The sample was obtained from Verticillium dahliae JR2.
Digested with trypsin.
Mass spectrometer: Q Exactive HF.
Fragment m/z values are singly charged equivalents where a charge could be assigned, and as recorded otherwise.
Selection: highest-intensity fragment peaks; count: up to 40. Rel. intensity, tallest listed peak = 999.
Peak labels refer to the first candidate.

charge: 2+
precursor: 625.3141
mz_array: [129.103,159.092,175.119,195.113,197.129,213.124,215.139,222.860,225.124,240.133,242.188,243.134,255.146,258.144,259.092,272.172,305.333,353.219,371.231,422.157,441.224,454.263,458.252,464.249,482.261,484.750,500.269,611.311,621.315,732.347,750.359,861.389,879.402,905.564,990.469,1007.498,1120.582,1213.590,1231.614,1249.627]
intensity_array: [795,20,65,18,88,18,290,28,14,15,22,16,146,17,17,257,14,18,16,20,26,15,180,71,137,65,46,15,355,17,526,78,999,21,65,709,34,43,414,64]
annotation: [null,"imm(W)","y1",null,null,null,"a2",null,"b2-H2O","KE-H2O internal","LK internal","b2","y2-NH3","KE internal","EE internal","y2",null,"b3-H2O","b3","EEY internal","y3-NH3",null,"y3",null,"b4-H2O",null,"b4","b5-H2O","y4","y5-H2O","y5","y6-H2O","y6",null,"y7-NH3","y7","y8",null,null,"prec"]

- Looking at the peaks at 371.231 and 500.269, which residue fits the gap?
  The peaks are 129.038 apart, matching glutamate (E) with residue mass 129.043.

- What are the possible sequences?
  {"ELKEEYWPR": 0.99}

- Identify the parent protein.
  CS domain-containing protein (BJF96_g276, A0A2J8CMA8), residues 94 to 102.